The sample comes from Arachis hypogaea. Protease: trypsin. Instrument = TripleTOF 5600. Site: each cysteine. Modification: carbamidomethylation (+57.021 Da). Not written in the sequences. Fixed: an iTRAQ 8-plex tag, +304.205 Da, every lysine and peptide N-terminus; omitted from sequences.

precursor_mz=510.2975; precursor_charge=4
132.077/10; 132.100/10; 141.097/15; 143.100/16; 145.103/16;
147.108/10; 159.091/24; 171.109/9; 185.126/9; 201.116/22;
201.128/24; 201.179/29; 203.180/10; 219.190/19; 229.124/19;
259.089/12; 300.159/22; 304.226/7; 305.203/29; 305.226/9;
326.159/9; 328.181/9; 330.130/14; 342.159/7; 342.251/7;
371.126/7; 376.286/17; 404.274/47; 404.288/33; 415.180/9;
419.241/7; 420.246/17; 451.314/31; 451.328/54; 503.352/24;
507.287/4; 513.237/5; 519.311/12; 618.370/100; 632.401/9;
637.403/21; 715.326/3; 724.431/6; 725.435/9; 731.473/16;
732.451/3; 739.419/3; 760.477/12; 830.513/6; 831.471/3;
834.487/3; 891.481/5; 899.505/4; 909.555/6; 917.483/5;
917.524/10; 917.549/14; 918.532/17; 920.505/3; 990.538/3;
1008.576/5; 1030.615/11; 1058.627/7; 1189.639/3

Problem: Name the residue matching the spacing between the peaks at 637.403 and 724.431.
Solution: Measured gap 87.028 versus residue mass 87.032: a match to serine (S).

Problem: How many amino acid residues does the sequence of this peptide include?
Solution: Number of residues: 13.

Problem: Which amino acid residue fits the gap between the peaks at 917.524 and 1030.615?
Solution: The spacing of 113.091 matches leucine or isoleucine (L/I), whose residue mass is 113.084.

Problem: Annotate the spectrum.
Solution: 451.314 [y1 +K]; 637.403 [y2 +W]; 724.431 [y3 +S]; 1008.576 [y6 +VAN]; 404.288 [b1 +V]; 503.352 [b2 +V]; 618.370 [b3 +D]; 731.473 [b4 +L]; 917.524 [b6 +AD]; 1030.615 [b7 +I]; 899.505 [b6-18]; 376.286 [a1]; 300.159 [internal DLA]; 159.091 [immonium W]

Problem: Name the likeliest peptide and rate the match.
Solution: VVDLADIVANSWK [very strong]

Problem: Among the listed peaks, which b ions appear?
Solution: b1, b2, b3, b4, b6 and b7.